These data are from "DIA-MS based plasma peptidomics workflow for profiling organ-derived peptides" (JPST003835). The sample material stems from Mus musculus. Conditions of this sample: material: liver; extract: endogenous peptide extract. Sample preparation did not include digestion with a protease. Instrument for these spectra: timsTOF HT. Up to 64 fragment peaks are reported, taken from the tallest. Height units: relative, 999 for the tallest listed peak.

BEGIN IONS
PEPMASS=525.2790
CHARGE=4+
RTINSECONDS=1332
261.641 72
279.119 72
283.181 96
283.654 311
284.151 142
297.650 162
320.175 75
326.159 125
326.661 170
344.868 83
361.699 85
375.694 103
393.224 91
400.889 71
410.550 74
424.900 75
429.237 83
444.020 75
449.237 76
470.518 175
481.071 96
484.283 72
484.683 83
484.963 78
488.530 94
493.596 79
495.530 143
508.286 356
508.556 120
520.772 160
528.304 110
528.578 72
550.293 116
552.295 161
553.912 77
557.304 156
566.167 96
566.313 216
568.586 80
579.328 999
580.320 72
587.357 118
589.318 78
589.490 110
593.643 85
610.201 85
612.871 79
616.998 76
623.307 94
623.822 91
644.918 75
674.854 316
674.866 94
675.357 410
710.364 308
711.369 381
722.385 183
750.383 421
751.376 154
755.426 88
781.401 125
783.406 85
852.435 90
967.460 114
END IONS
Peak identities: 508.286 is y(4); 579.328 is y(5); 710.364 is y(6); 781.401 is y(7); 852.435 is y(8); 967.460 is y(9); 674.854 is y(13)++; 297.650 is b(4)++; 326.159 is b(5)++; 750.383 is b(6); 375.694 is b(6)++; 566.313 is b(10)++; 623.822 is b(11)++; 557.304 is b(10)-H2O++; 751.376 is b(14)-H2O++; 429.237 is a(3); 722.385 is a(6); 520.772 is prec-H2O++++; 675.357 is y(13)++ iso1
Suggested sequence: RNWHGVPGKVDAAMAGRIY
Confidence in the match: 0.99
Other possibilities: none close
Modified residues: none
Mass error: +8.5 ppm
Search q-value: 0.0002
Protein's organism: Mus musculus
Precursor neutral mass: 2097.087 Da